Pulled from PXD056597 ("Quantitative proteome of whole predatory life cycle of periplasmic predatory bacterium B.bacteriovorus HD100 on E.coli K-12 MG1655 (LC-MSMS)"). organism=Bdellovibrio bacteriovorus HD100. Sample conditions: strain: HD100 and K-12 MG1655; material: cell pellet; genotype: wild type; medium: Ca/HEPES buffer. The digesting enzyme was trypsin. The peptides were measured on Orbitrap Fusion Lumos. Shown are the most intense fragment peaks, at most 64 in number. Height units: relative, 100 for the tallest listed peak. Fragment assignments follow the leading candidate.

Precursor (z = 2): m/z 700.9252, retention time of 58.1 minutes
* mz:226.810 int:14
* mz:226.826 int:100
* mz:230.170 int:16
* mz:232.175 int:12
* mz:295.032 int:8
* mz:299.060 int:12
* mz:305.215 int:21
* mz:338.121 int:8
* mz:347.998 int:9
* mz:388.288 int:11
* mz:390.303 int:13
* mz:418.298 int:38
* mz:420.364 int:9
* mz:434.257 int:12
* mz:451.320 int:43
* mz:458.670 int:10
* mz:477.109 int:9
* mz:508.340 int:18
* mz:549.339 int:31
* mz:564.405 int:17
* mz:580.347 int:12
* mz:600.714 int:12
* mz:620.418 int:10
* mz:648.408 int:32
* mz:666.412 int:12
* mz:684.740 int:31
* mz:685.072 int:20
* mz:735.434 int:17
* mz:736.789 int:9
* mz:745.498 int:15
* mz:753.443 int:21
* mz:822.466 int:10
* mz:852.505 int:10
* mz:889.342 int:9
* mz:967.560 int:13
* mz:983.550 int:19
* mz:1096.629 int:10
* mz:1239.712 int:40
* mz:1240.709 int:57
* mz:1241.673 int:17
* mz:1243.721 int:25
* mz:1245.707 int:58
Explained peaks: 451.320 -> y1 +K[+304.2071]; 508.340 -> y2 +G; 666.412 -> y4 +SA; 753.443 -> y5 +S; 852.505 -> y6 +V; 983.550 -> y7 +M; 418.298 -> b1 +[+304.2071]-L; 549.339 -> b2 +M; 648.408 -> b3 +V; 735.434 -> b4 +S; 822.466 -> b5 +S; 390.303 -> a1; 620.418 -> a3; 305.215 -> cleaved tag
Possible identities:
* [+304.2071]-LMVSSAGK[+304.2071] [99%]
Molecular formula: C49[13C]14H111N11[15N]4O17S | Calculated monoisotopic mass: 1399.8354 Da | Precursor error: +0.3 ppm | Matched intensity: 34% | Bonds covered: 7 of 7 | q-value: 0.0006 | Protein: Cell wall surface anchor family protein (Bd0705, Q6MPY3) | Protein positions: 370-377 | Protein's organism: Bdellovibrio bacteriovorus | Residues the ladder does not order: none